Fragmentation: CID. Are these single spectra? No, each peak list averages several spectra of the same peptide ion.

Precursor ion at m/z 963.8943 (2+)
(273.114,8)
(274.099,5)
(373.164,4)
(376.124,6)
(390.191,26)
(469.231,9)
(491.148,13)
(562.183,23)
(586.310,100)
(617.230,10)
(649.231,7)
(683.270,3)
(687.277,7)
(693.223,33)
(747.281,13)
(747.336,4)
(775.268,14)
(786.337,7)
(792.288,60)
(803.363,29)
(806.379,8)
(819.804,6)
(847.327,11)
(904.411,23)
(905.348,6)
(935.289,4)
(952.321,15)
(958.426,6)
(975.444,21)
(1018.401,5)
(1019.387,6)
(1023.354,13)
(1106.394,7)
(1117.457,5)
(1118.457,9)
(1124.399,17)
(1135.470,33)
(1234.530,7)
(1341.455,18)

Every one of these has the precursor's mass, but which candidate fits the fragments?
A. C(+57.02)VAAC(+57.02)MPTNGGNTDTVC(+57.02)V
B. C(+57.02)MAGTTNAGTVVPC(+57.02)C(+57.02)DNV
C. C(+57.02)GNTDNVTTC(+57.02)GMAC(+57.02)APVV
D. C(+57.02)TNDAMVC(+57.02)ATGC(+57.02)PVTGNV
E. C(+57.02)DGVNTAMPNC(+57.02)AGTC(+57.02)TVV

Candidate D: C(+57.02)TNDAMVC(+57.02)ATGC(+57.02)PVTGNV. Matched b and y ions per candidate: 1 for A, 0 for B, 1 for C, 16 for D and 0 for E.

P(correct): 99%
Labelled peaks:
586.310: y(6)+
792.288: b(7)+
1135.470: y(11)+
693.223: b(6)+
803.363: y(8)+
390.191: y(4)+
562.183: b(5)+
904.411: y(9)+
975.444: y(10)+
1341.455: b(12)+
1124.399: b(10)+
952.321: b(8)+
775.268: b(7)-NH3+
491.148: b(4)+
1023.354: b(9)+
1118.457: y(11)-NH3+
469.231: int. PVTGN
273.114: int. TGN
1234.530: y(12)+
1106.394: b(10)-H2O+
786.337: y(8)-NH3+
958.426: y(10)-NH3+
376.124: b(3)+
1117.457: y(11)-H2O+
373.164: y(4)-NH3+
935.289: b(8)-NH3+